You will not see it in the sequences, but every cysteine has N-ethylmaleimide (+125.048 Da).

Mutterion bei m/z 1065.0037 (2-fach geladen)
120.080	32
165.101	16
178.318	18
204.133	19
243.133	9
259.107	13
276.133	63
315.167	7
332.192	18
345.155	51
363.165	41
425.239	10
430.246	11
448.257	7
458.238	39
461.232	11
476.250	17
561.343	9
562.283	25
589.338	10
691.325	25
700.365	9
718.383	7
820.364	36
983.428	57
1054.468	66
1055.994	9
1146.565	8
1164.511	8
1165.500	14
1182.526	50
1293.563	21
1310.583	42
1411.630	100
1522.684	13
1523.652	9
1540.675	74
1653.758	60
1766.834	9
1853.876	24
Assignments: 120.080 = imm. F, 204.133 = y2, 243.133 = internal-LE, 259.107 = b2-NH3, 276.133 = b2, 315.167 = y3-NH3, 332.192 = y3, 345.155 = b3-H2O, 363.165 = b3, 448.257 = a4, 458.238 = b4-H2O, 461.232 = y4, 476.250 = b4, 561.343 = a5, 562.283 = y5, 589.338 = b5, 691.325 = y6, 700.365 = b6-H2O, 718.383 = b6, 820.364 = y7, 983.428 = y8, 1054.468 = y9, 1055.994 = parent-H2O++, 1146.565 = b10, 1164.511 = y10-H2O, 1165.500 = y10-NH3, 1182.526 = y10, 1293.563 = y11-NH3, 1310.583 = y11, 1411.630 = y12, 1523.652 = y13-NH3, 1540.675 = y13, 1653.758 = y14, 1766.834 = y15, 1853.876 = y16
Best candidate: FQSILETQQAYEETEQGK (confidence 0.99)
Error: -1.5 ppm | Share of listed intensity explained: 94% | Cleavages seen: 15 of 17 | Source protein: BY PROTMAP: gi|472580707|gb|EMS18485.1| Pol II transcription elongation factor [Rhodosporidium toruloides NP11] gi|647402933|emb|CDR49121.1| RHTO0S23e01068g1_1 [Rhodosporidium toruloides] (FGENESH: predicted gene_1.53, A0A0K3C6C1) | Position in protein: 1031-1048 | Neutral mass: 2127.993 Da | Order taken from the database: F1-Q2, G17-K18

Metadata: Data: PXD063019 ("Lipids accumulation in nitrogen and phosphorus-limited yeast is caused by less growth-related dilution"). Species in the dataset: Yarrowia lipolytica and Rhodotorula toruloides. The digestion used trypsin. Peptides were fragmented with HCD.